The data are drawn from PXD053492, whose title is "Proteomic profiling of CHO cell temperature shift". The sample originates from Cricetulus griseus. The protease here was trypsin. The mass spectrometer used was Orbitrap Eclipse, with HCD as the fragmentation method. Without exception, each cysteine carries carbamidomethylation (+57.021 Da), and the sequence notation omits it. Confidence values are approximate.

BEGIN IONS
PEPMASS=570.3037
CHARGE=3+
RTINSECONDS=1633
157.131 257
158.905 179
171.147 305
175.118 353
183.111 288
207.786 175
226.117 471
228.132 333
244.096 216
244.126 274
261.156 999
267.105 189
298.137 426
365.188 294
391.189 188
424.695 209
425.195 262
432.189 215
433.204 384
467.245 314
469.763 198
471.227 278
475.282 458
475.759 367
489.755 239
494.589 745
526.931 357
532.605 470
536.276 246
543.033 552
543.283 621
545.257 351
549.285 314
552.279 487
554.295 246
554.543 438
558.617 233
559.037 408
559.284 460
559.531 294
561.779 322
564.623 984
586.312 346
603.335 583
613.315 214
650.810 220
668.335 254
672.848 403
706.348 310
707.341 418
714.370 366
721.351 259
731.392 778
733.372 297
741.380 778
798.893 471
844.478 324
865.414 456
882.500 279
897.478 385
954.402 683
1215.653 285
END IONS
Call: INHEKNELQQTINK
Certainty: almost certain, 99%
Precursor error: -0.7 ppm
Bond coverage: 10 of 13
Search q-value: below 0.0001
From protein: Kinetochore protein NDC80 (Ndc80, G3HXF9)
Neutral mass: 1707.889 Da
Order not shown by the fragments: K5-E7, N13-K14
Ion assignments: 228.132 [b2], 244.126 [y2-NH3], 261.156 [y2], 365.188 [b3], 424.695 [b7-NH3²⁺], 433.204 [b7²⁺], 475.282 [y4], 489.755 [b8²⁺], 494.589 [y12³⁺], 532.605 [y13³⁺], 545.257 [b9-NH3²⁺], 564.623 [precursor-NH3³⁺], 586.312 [y5-NH3], 603.335 [y5], 668.335 [b11²⁺], 672.848 [y11²⁺], 714.370 [y6-NH3], 731.392 [y6], 741.380 [y12²⁺], 844.478 [y7], 865.414 [b7], 1215.653 [y10]